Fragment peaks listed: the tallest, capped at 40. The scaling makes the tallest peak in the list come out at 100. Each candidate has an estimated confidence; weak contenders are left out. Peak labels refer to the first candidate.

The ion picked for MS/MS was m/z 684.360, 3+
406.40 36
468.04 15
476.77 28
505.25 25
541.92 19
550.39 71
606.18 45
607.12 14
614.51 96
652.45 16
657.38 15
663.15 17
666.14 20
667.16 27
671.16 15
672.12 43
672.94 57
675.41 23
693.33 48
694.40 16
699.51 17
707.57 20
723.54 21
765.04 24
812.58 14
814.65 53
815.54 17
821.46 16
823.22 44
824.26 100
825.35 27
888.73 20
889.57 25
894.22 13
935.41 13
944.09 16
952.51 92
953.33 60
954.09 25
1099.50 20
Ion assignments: [(406.40, "y3 +MQK"), (505.25, "y4 +V"), (606.18, "y5 +T"), (693.33, "y6 +S"), (824.26, "y7 +M"), (672.94, "y11(2+)"), (814.65, "y14(2+) +VAI"), (707.57, "b7"), (821.46, "b8 +N"), (614.51, "b11(2+) +MFQ"), (723.54, "b13(2+) +MS"), (823.22, "b15(2+) +TV"), (675.41, "y6-18"), (944.09, "b17-18(2+)"), (476.77, "b9(2+) or y8(2+)"), (550.39, "y9(2+) or b10(2+)"), (765.04, "y13(2+) or b14-18(2+)"), (935.41, "y8-17 or b9-17"), (952.51, "y8 or b9"), (1099.50, "y9 or b10"), (607.12, "y5 iso1"), (694.40, "y6 iso1"), (825.35, "y7 iso1")]
Best hit: LGRPVAINMFQMSTVMQK
Match confidence: almost certain, 99%
Mods: none; Monoisotopic mass: 2050.0526 Da; Share of listed intensity explained: 70%; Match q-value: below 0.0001; Source protein: Uncharacterized protein (BEMITA_LOCUS10124, A0A9P0AIZ3); Protein positions: 221-238; Protein's organism: Bemisia tabaci

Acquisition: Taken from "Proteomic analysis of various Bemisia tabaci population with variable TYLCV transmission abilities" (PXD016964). Sample: Bemisia tabaci. Sample details: material: whole adult insects; medium: cotton seedlings. Protease: trypsin. The data come from LTQ Orbitrap Velos. Expect fragment mass errors of up to 0.5 m/z.